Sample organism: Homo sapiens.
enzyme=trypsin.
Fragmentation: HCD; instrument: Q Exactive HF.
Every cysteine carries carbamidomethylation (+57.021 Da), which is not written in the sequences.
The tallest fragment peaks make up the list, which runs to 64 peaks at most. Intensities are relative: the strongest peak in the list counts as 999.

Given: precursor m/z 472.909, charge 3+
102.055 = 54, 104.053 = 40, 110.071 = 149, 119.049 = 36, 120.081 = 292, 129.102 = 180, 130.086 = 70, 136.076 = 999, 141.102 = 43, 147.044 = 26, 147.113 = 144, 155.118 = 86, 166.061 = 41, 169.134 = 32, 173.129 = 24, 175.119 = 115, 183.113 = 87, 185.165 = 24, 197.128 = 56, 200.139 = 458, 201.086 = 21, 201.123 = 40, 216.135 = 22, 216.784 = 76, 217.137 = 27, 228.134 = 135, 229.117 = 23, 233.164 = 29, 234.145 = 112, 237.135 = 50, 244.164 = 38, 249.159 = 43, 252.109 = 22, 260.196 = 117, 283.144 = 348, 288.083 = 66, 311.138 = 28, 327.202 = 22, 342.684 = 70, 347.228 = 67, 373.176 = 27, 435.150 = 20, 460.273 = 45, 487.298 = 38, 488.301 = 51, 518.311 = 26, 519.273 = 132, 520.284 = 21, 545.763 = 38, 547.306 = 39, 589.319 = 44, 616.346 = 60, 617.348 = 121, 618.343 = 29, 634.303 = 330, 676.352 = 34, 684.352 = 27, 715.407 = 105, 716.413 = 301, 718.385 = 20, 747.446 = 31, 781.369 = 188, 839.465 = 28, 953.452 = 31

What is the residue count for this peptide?
The peptide is 12 residues long.

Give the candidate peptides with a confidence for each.
NIVHNYSEAEIK - 0.99

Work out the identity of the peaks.
147.113 y1 | 260.196 y2 | 460.273 y4 | 589.319 y5 | 676.352 y6 | 953.452 y8 | 545.763 y9++ | 228.134 b2 | 327.202 b3 | 129.102 y1-H2O | 130.086 y1-NH3 | 200.139 a2 | 102.055 immonium E | 110.071 immonium H | 136.076 immonium Y

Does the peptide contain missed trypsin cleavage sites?
Zero missed sites.